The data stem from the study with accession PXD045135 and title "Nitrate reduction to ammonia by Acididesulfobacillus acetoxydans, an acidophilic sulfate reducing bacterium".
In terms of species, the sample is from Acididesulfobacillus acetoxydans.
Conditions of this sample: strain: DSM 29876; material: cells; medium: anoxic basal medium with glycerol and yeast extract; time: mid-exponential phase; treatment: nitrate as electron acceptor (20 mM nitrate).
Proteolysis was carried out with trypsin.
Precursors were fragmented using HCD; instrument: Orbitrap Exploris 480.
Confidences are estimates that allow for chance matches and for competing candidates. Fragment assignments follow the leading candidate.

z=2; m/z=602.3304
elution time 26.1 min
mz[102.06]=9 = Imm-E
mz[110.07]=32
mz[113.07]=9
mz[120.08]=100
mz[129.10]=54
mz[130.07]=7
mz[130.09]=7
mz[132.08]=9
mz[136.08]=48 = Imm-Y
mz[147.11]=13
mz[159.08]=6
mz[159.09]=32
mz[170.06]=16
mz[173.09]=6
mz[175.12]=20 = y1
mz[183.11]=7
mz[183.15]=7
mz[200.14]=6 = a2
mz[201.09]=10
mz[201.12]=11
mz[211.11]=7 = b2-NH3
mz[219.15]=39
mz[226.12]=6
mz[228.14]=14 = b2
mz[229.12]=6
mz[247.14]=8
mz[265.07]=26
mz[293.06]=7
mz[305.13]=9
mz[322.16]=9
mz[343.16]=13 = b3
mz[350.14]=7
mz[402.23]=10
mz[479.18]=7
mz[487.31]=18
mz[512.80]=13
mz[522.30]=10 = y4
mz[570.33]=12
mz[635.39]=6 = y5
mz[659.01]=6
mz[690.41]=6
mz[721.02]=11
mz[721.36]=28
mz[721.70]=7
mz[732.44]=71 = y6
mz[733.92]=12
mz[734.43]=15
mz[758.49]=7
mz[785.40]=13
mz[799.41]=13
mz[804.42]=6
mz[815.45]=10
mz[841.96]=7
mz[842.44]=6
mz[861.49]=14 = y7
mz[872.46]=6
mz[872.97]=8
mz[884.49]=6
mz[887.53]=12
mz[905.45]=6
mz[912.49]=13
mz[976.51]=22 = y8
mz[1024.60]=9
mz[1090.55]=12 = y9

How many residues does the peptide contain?
10 amino acid residues.

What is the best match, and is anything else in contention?
LNDEPIAYLR
Conf.: highly likely, 90%

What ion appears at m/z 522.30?
The ion y4 accounts for m/z 522.30: the last 4 residues (AYLR), charge 1+.